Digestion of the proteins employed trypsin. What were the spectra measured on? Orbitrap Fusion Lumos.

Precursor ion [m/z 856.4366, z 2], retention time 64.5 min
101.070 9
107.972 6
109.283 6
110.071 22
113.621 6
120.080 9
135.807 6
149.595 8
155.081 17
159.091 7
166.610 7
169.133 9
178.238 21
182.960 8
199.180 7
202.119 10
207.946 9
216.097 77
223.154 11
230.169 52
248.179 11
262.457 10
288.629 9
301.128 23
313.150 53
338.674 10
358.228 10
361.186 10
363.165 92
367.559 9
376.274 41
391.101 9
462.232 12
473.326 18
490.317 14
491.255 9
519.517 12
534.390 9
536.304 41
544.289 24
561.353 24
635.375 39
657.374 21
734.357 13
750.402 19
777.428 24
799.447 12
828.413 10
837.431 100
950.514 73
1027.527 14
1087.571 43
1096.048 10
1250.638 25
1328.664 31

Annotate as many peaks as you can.
837.431 [y5] | 363.165 [b3] | 216.097 [b2] | 950.514 [y6] | 230.169 [tag ion] | 1087.571 [y7] | 536.304 [y2] | 376.274 [y1] | 635.375 [y3] | 1250.638 [y8] | 544.289 [y7++] | 301.128 [YH internal] | 110.071 [imm(H)] | 750.402 [y4] | 462.232 [b4] | 361.186 [NFV internal] | 120.080 [imm(F)]

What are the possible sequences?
{"TNFVYHLSDVC[Carbamidomethyl]K[TMT6plex]": 0.99}

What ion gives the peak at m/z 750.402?
The peak at m/z 750.402 is the ion y4, which here means the last 4 residues (DVCK), charge 1+.

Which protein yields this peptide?
Joining chain of multimeric IgA and IgM (AK6, A0ABI7X8W1), residues 151 to 162.

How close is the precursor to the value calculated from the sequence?
The calculated value is m/z 856.4374, and the resulting error is -0.9 ppm.

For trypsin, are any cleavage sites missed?
None were missed.